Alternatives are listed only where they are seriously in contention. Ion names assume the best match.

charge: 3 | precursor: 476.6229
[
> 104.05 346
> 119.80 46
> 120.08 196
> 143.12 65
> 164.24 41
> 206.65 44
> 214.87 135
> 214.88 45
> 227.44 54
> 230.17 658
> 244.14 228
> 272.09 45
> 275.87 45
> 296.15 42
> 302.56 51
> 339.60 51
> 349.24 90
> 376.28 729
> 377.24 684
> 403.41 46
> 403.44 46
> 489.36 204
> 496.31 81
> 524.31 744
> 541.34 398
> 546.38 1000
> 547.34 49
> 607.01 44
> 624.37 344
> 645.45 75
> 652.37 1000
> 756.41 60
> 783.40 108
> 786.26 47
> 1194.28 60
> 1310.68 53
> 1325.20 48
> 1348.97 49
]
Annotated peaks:
y1 +K[TMT6plex]	376.28
y2 +L	489.36
y3 +G	546.38
y4 +V	645.45
b1 +[TMT6plex]-F	377.24
b2 +F	524.31
b3 +Q	652.37
b4 +M	783.40
a1	349.24
a2	496.31
a3	624.37
Imm-M	104.05
Imm-F	120.08
tag ion	230.17
Best match: [TMT6plex]-FFQMVGLK[TMT6plex]
Certainty: 99%
Modifications: a TMT 6/10/11-plex tag on the N-terminus and a TMT 6/10/11-plex tag on K8 | Formula: C63[13C]8H112N12[15N]2O14S | Calculated mass: 1426.8412 Da | Error: +3.9 ppm | Backbone bonds with an ion: 7 of 7 | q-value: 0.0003 | Observed mass: 1426.847 Da | Order taken from the database: none

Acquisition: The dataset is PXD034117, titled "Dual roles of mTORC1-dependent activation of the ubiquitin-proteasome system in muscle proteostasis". The sample originates from Mus musculus. Sample conditions: material: skeletal muscle. Digestion was done with trypsin. Run on Q Exactive HF.